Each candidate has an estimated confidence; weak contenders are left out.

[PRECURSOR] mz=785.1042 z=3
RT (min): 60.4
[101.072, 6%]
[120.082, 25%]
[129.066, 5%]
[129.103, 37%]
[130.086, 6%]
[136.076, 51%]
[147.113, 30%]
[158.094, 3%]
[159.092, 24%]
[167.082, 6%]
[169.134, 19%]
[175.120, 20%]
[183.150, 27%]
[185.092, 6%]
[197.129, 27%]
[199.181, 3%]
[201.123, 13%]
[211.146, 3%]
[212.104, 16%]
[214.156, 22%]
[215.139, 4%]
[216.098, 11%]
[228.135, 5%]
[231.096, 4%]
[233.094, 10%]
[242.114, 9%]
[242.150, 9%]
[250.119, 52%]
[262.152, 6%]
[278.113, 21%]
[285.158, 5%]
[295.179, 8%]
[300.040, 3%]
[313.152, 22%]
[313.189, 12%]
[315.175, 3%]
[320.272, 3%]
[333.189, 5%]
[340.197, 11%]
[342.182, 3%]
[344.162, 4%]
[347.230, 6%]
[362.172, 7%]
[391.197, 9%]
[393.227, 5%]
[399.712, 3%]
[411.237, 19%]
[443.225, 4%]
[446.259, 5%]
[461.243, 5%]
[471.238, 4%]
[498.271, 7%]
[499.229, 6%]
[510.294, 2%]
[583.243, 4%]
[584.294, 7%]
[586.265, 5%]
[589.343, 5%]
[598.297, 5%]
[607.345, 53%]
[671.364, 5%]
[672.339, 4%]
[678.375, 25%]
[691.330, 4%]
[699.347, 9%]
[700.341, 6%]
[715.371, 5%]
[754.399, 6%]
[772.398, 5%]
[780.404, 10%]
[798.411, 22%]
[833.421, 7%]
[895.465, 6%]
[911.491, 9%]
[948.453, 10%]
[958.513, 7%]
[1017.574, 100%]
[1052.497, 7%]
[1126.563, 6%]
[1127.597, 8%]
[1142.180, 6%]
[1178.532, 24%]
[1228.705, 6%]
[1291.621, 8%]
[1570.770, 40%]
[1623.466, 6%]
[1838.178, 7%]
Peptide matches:
#1 VPSGAWSLITNPIPNKAPYTVK [99%]
Modifications: none
Theoretical neutral mass: 2352.2842 Da
Bonds covered: 11 of 21
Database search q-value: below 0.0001
Precursor neutral mass: 2352.291 Da
Order not shown by the fragments: S3-W6, S7-L8, T10-I13, P14-K16, T20-V21
Peak assignments:
1017.574  y(9)
607.345  y(5)
136.076  immonium Y
129.103  y(1)-H2O
147.113  y(1)
197.129  b(2)
678.375  y(6)
159.092  immonium W
798.411  b(8)
313.152  TNP internal
411.237  PNKA internal
169.134  a(2)
216.098  SGA internal
340.197  PNK internal
780.404  b(8)-H2O
911.491  b(9)
242.114  PSG internal
1127.597  y(21)^2
362.172  PYT internal
499.229  PSGAW internal
130.086  y(1)-NH3
347.230  y(3)
598.297  b(6)
586.265  PSGAWS internal
589.343  y(5)-H2O
461.243  PYTV internal
344.162  PYT-H2O internal
510.294  y(4)
Further peaks fit a co-eluting peptide: NYITEDLNSWTGR/2 at m/z 784.87, with y(1) 175.120, b(2) 278.113, y(3) 333.189, b(3) 391.197, y(7) 833.421, y(8) 948.453, y(11) 1291.621

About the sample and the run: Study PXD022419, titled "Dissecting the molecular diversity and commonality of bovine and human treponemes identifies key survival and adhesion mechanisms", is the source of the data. Recorded for this sample: material: cell pellet. Digested with trypsin. The mass spectrometer used for acquisition was Q Exactive.